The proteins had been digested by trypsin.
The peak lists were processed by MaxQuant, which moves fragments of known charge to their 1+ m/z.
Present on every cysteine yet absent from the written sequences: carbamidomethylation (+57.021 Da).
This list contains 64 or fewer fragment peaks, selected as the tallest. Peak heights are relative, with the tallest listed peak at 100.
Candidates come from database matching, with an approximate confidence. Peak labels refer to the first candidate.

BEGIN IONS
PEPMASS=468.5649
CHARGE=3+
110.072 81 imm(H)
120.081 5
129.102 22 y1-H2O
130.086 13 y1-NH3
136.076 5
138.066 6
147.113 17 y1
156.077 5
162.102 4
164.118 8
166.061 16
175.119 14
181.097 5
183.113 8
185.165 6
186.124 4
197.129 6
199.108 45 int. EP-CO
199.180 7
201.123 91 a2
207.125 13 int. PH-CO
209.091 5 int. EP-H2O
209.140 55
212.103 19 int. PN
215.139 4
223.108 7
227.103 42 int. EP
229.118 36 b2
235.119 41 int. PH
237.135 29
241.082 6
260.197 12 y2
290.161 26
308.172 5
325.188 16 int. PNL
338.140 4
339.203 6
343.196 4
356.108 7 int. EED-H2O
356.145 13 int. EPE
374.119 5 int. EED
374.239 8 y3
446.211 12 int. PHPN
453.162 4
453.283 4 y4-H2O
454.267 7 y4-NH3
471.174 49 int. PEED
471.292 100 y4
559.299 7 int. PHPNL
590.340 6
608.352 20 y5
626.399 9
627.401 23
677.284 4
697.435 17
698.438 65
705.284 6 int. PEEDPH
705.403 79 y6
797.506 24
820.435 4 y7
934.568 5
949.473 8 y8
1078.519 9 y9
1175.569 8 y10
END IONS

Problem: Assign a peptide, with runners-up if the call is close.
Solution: VEPEEDPHPNLK - 0.99

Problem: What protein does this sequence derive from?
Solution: RNA helicase (LOC118267401, A0A9R0DNK1, Spodoptera frugiperda), residues 27 to 38 (other genes whose proteins hold it: 2).

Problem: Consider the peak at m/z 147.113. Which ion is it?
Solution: m/z 147.113 is assigned as y1, that is, the last residue (K), charge 1+.

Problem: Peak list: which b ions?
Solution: b2.